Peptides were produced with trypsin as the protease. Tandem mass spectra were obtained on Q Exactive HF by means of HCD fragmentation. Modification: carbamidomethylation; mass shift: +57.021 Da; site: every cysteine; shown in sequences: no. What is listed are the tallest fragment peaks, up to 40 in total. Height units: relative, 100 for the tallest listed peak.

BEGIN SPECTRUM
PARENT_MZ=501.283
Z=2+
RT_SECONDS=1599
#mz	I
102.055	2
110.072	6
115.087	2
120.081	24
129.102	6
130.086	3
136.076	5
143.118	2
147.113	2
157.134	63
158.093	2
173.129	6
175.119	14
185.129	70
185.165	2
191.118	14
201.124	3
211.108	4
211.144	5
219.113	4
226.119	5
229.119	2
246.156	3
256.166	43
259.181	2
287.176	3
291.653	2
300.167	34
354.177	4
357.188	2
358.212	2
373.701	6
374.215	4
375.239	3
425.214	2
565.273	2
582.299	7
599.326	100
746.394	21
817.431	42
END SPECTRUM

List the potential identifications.
ALAFPQQAR [98%]

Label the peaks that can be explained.
175.12: y1
246.16: y2
374.22: y3
599.33: y5
300.17: y5++
746.39: y6
373.70: y6++
817.43: y7
185.13: b2
256.17: b3
158.09: y1-NH3
357.19: y3-NH3
582.30: y5-NH3
291.65: y5-NH3++
157.13: a2
191.12: int. AF-CO
219.11: int. AF
226.12: int. PQ
354.18: int. PQQ
425.21: int. PQQA
120.08: Imm-F

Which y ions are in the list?
y1, y2, y3, y5, y6 and y7.

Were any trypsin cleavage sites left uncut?
No, none.